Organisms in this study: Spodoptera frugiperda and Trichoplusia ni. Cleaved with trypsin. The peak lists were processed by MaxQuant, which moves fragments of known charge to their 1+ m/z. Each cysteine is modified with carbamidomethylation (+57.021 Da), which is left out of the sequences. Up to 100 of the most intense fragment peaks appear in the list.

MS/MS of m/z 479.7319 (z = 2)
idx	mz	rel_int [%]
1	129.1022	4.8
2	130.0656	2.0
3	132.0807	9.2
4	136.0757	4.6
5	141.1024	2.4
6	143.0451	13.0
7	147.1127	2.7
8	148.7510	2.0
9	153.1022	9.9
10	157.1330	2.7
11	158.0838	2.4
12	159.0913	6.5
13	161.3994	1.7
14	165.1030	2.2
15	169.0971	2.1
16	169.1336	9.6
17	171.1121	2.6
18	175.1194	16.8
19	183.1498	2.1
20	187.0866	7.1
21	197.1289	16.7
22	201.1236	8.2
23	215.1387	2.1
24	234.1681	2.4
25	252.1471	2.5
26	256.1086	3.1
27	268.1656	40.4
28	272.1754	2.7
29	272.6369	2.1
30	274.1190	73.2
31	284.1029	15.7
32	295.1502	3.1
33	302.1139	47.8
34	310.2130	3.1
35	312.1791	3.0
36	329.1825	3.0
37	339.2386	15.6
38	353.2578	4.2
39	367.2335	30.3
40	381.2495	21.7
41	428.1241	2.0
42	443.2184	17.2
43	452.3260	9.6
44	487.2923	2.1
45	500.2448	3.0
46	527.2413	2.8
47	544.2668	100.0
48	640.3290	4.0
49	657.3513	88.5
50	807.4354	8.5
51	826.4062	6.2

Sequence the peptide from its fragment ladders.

The 2+ precursor at m/z 479.7319 corresponds to a neutral mass of 957.449 Da.

y series, read from the C-terminus, beginning at water plus a proton (19.018):
y1 175.1194: +156.1016 = R
y2 312.1791: +137.0597 = H
y3 443.2184: +131.0393 = M
y4 544.2668: +101.0484 = T
y5 657.3513: +113.0845 = L/I
Remaining mass between the last y ion and MH+: 301.11 = a mass that would fit D + W

Together the steps give <301.11>LTMHR, with each open stretch written as its mass. L = Leu or Ile.

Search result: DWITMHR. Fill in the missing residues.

Gap 301.11 -> DW (301.106)
Total: 957.449 Da calculated, 957.449 Da from the precursor.

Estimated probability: 0.95
Fragment annotation: 544.27 is y4 | 657.35 is y5 | 274.12 is a2 | 302.11 is b2 | 443.22 is y3 | 175.12 is y1 | 197.13 is int IT-H2O | 284.10 is b2-H2O | 159.09 is imm(W) | 826.41 is y6-NH3 | 640.33 is y5-NH3 | 295.15 is y2-NH3 | 329.18 is y5++ | 312.18 is y2 | 527.24 is y4-NH3 | 215.14 is int IT | 272.64 is y4++